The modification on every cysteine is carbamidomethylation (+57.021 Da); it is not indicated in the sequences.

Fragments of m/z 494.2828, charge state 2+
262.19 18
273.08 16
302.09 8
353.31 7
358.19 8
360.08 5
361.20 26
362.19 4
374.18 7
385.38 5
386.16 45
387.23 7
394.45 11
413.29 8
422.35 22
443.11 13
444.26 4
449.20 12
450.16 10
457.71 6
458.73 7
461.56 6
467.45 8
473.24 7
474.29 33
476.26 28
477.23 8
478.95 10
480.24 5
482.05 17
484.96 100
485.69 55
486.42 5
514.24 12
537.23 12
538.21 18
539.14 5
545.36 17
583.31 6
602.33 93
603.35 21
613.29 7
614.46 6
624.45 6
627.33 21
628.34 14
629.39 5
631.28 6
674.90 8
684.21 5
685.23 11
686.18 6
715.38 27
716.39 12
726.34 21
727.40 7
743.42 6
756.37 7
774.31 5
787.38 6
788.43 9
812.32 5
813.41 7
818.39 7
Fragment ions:
ion	m/z
y2	262.19
y3	361.20
y4	474.29
y5	545.36
y6	602.33
y7	715.38
y8^2	422.35
b3	273.08
b4	386.16
b5	443.11
b6	514.24
b7	627.33
b8	726.34
b9	813.41
a4 or y7^2	358.19
parent-H2O^2	484.96
y3 isotope	362.19
b4 isotope	387.23
b5 isotope	444.26
y6 isotope	603.35
y7 isotope	716.39
b8 isotope	727.40
What it could be:
1) GSQIGAIVSR, probability 99%
Mods: none
Formula: C41H74N14O14
Precursor error: +0.2 ppm
Share of listed intensity explained: 57%
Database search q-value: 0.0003
Protein: NAD(P)H-hydrate epimerase (KP509_17G051300, A0A8T2SZD8)
Position in protein: 471-480
Neutral mass: 986.551 Da
Order taken from the database: G1-S2

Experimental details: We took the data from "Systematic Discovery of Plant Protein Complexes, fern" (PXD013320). Sample origin: Ceratopteris richardii. Sample conditions: run type: fraction series; material: frond extract; extract: native extract, size exclusion chromatography. enzyme=trypsin. Instrument used: Orbitrap Fusion. Fragment masses are of low resolution, good to about 0.5 m/z.